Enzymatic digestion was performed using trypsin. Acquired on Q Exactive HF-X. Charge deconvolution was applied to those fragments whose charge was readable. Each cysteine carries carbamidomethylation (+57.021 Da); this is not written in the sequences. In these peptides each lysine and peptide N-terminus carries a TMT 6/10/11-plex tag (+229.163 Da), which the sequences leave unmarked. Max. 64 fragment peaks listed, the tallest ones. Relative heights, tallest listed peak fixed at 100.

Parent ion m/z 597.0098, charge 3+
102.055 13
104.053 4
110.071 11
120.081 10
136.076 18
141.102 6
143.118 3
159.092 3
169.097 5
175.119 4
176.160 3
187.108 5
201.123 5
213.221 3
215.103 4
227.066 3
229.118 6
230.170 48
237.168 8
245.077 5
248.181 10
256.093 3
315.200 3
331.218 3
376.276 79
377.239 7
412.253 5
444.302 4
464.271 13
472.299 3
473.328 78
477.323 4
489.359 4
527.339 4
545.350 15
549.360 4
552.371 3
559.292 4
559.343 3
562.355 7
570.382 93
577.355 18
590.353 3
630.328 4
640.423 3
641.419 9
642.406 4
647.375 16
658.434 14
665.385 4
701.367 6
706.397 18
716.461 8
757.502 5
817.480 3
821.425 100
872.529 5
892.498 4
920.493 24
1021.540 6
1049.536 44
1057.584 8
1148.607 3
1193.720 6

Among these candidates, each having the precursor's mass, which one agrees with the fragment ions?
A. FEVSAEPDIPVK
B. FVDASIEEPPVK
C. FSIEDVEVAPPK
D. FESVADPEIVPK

The answer is C. Matched b and y fragment ions: 2 for A, 3 for B, 13 for C and 4 for D.

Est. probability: 0.99
Peak assignments: 102.06 -> E immonium | 120.08 -> F immonium | 141.10 -> AP-CO internal | 169.10 -> AP internal | 187.11 -> DV-CO internal | 201.12 -> SI internal | 215.10 -> DV internal | 227.07 -> ED-H2O internal | 229.12 -> VE internal | 230.17 -> tag ion | 237.17 -> y2 2+ | 245.08 -> ED internal | 376.28 -> y1 | 377.24 -> b1 | 464.27 -> b2 | 473.33 -> y2 | 549.36 -> a3 | 552.37 -> y3-H2O | 559.34 -> b3-H2O | 570.38 -> y3 | 577.36 -> b3 | 641.42 -> y4 | 706.40 -> b4 | 821.43 -> b5 | 892.50 -> a6 | 920.49 -> b6 | 1021.54 -> a7 | 1049.54 -> b7 | 1148.61 -> b8